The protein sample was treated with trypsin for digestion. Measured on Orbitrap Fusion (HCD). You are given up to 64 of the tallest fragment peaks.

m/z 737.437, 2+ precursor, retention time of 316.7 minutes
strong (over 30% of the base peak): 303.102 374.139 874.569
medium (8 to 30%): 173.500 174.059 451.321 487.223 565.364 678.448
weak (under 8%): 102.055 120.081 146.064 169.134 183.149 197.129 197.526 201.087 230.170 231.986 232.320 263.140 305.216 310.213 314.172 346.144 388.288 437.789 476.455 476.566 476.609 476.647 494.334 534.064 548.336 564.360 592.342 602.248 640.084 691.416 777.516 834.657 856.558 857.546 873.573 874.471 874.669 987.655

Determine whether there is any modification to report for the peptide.
Yes, list acetylation on the N-terminus and a TMTpro tag on K10.

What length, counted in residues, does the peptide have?
10 residues.

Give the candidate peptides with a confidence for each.
(ac)-MEALIPVINK(tmtpro), 0.99

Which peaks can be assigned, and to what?
y1 (451.32) | y2 (565.36) | y3 (678.45) | y4 (777.52) | y5 (874.57) | y5(2+) (437.79) | y6 (987.66) | y6(2+) (494.33) | b1 (174.06) | b2 (303.10) | b3 (374.14) | b4 (487.22) | y2-NH3 (548.34) | y5-NH3 (857.55) | a1 (146.06) | a3 (346.14) | int. PV-CO (169.13) | int. PV (197.13) | int. EA (201.09) | int. IPV (310.21) | int. EAL (314.17) | E immonium (102.06) | cleaved tag (305.22)

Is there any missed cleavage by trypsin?
It has none.

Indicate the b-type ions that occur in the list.
b1, b2, b3 and b4.

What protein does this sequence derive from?
Dynamin-1-like protein (Dnm1l, Q8K1M6), residues 1 to 10.

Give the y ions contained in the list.
y1, y2, y3, y4, y5 and y6.